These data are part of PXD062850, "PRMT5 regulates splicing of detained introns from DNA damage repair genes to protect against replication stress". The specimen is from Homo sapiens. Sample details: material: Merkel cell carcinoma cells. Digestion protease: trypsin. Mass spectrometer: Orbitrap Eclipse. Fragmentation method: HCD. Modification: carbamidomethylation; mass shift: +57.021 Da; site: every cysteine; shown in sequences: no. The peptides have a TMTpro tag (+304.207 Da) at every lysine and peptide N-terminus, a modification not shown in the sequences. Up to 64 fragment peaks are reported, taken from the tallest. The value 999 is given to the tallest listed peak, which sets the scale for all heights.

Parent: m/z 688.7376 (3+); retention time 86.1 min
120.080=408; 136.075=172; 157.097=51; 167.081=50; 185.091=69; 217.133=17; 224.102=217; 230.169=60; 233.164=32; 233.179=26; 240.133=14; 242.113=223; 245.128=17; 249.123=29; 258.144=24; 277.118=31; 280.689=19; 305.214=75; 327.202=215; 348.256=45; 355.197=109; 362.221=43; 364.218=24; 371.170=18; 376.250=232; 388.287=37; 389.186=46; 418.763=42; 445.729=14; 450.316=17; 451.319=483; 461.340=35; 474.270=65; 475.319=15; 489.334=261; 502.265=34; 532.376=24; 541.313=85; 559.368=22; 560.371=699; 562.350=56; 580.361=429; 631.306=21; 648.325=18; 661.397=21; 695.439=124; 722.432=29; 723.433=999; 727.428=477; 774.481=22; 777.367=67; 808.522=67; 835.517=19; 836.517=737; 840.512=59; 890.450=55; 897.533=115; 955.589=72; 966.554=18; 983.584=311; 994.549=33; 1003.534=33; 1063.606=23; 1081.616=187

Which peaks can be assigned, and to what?
ion	m/z
y1	451.319
y2	580.361
y3	727.428
y3^2	364.218
y4	840.512
y5	897.533
y7	1081.616
y7^2	541.313
b1	376.250
b2	489.334
b3	560.371
b4	723.433
b5	836.517
b6	983.584
y2-H2O	562.350
y6-H2O	966.554
y7-H2O	1063.606
a1	348.256
a2	461.340
a3	532.376
a4	695.439
a5	808.522
a6	955.589
internal PS-CO	157.097
internal PS-H2O	167.081
internal PS	185.091
internal FP-CO	217.133
internal PSG-H2O	224.102
internal SGL-H2O	240.133
internal PSG	242.113
internal FP	245.128
internal FE-CO	249.123
internal SGL	258.144
internal FE	277.118
internal PSGL	355.197
internal PSGLF	502.265
internal PSGLFE	631.306
imm F	120.080
imm Y	136.075
cleaved tag	305.214

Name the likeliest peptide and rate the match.
AIAYLFPSGLFEK (confident)

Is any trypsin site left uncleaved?
None.

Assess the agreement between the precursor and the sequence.
Calculation gives m/z 688.7390, hence an error of -2.1 ppm.